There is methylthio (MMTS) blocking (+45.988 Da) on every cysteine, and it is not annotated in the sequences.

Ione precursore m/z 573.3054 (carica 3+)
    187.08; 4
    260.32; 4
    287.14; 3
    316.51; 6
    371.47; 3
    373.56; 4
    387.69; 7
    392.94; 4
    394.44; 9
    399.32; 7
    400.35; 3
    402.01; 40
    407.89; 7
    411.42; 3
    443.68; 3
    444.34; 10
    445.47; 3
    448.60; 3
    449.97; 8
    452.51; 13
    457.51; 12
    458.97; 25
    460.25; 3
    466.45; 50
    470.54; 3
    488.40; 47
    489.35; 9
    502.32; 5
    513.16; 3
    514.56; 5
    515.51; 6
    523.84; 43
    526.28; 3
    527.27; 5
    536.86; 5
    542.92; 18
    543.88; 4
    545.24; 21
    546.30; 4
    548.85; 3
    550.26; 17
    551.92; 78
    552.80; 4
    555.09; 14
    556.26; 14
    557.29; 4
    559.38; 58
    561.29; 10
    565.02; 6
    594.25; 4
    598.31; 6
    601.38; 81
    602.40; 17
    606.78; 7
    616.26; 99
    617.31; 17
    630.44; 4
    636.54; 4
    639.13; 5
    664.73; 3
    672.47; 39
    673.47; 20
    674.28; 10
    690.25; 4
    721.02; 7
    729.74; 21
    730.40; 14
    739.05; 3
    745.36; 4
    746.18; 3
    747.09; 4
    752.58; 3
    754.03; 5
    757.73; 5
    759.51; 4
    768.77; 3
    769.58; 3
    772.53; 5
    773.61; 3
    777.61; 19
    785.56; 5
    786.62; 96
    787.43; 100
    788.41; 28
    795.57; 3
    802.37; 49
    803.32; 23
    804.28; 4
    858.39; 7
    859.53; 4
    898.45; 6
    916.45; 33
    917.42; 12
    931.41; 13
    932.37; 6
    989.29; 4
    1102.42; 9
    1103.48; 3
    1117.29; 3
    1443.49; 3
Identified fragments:
187.08 → y3++
394.44 → y7++
402.01 → b7++
444.34 → b4
445.47 → b4 isotope
457.51 → b8-H2O++ or b8-NH3++
458.97 → y8++
466.45 → b8++
488.40 → y4
489.35 → y4 isotope
523.84 → b9++
527.27 → b5-H2O
542.92 → y9-H2O++
545.24 → b5
546.30 → b5 isotope
550.26 → b10-H2O++
551.92 → y9++
559.38 → b10++
598.31 → b6-H2O
601.38 → y5
602.40 → y5 isotope
616.26 → b6
617.31 → b6 isotope
672.47 → y6
729.74 → b13++ or y13-H2O++
739.05 → y13++
777.61 → b14-H2O++
786.62 → b14++
787.43 → y7
788.41 → y7 isotope
795.57 → y14++
802.37 → b7
803.32 → b7 isotope
898.45 → y8-H2O
916.45 → y8
917.42 → y8 isotope
931.41 → b8
932.37 → b8 isotope
1102.42 → y9
1103.48 → y9 isotope
ID: KLSDTAWEDAIDLIK
Confidence: firm
Close rivals: nothing close
Chemical formula: C77H124N18O26 | Calculated monoisotopic mass: 1716.8934 Da | Precursor error: +0.6 ppm | Explained intensity: 78% | Bonds covered: 12 of 14 | Protein's organism: Bemisia tabaci | Neutral mass: 1716.894 Da | Stretches of unproven order: S3-D4

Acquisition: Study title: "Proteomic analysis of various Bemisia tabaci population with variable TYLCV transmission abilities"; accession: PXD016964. The origin of the sample is Bemisia tabaci. Conditions of this sample: material: whole adult insects; medium: cotton seedlings. Peptides were produced with trypsin as the protease. Note that the instrument was LTQ Orbitrap Velos. Fragment masses are of low resolution, good to about 0.5 m/z.